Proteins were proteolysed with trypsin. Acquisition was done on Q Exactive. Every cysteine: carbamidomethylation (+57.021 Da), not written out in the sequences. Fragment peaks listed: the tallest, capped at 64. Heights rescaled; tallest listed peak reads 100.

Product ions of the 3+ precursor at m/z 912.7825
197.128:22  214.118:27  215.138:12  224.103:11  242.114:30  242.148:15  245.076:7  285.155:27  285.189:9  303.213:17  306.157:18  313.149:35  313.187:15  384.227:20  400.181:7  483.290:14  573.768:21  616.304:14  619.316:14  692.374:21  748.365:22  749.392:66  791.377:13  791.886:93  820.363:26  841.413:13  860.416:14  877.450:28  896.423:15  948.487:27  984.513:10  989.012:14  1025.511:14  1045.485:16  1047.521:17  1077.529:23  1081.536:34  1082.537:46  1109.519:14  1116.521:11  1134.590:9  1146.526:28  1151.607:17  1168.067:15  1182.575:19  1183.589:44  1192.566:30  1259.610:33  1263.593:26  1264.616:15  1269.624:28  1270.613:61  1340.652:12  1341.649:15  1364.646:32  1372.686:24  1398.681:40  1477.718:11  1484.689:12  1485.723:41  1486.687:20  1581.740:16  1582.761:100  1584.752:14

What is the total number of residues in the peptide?
25 residues long.

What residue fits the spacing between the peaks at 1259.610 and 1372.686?
A difference of 113.076 is observed; it matches leucine or isoleucine (L/I), residue mass 113.084.

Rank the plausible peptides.
SGGSLNEVMRDIITADEAQGPYEKR
Match confidence: confident, 99%
Other possibilities: -

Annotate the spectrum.
303.213  y2+
692.374  y5+
749.392  y6+
877.450  y7+
948.487  y8+
1077.529  y9+
1192.566  y10+
1263.593  y11+
1364.646  y12+
1477.718  y13+
1168.067  y20++
1146.526  b11+
573.768  b11++
1259.610  b12+
1372.686  b13+
860.416  y7-NH3+
Probable second peptide in the scan: AAVPSGASTGIYEALEMR/2 at m/z 911.95, with b3+ 242.148, y2+ 306.157, y6+ 748.365, y9+ 1081.536, y10+ 1182.575, y12+ 1340.652